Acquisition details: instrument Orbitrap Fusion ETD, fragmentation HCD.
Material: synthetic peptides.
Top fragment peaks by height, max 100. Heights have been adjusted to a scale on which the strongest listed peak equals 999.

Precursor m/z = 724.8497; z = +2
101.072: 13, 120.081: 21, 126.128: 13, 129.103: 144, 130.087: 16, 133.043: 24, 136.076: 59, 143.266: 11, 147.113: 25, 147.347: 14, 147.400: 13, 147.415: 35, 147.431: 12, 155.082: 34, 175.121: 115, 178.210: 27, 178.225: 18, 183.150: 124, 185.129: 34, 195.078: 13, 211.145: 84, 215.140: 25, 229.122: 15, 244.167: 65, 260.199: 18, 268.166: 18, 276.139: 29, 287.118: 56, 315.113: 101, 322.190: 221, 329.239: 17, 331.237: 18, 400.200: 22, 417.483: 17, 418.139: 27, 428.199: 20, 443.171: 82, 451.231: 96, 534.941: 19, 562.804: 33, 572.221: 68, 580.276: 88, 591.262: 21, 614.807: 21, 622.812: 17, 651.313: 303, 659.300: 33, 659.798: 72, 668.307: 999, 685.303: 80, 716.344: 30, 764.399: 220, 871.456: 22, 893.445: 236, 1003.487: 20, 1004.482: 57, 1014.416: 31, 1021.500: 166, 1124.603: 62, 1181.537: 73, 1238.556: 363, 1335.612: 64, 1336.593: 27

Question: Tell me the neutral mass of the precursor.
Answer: 1447.685 Da = 2 × (m/z − 1.00728).

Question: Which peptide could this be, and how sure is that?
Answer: LPGC(+57.02)QEIAEEFR
Confidence: 99%

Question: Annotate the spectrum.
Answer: {"Imm-Q": 101.072, "Imm-F": 120.081, "Imm-C(cam)": 133.043, "internal-PG": 155.082, "y(1)": 175.121, "a(2)": 183.150, "internal-IA": 185.129, "b(2)": 211.145, "b(3)": 268.166, "internal-PGC(+57.02)": 315.113, "y(2)": 322.190, "a(4)": 400.200, "internal-C(+57.02)QE": 418.139, "b(4)": 428.199, "internal-PGC(+57.02)Q": 443.171, "y(3)": 451.231, "internal-PGC(+57.02)QE": 572.221, "y(4)": 580.276, "y(5)": 651.313, "y(11)-H2O 2+": 659.300, "y(11)-NH3 2+": 659.798, "y(11) 2+": 668.307, "b(6)": 685.303, "precursor-NH3 2+": 716.344, "y(6)": 764.399, "y(7)": 893.445, "y(8)-H2O": 1003.487, "y(8)-NH3": 1004.482, "y(8)": 1021.500, "y(9)": 1181.537, "y(10)": 1238.556, "y(11)": 1335.612, "y(11) iso1": 1336.593}

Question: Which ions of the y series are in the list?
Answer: y1, y2, y3, y4, y5, y6, y7, y8, y9, y10 and y11.

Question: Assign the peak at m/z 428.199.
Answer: Assignment for m/z 428.199: b(4), i.e. the first 4 residues (LPGC), charge 1+.

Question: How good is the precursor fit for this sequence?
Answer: Since the calculated m/z is 724.8456, the error works out to +5.7 ppm.

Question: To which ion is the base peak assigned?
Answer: It is y(11) 2+ at m/z 668.307: the last 11 residues (PGCQEIAEEFR), charge 2+.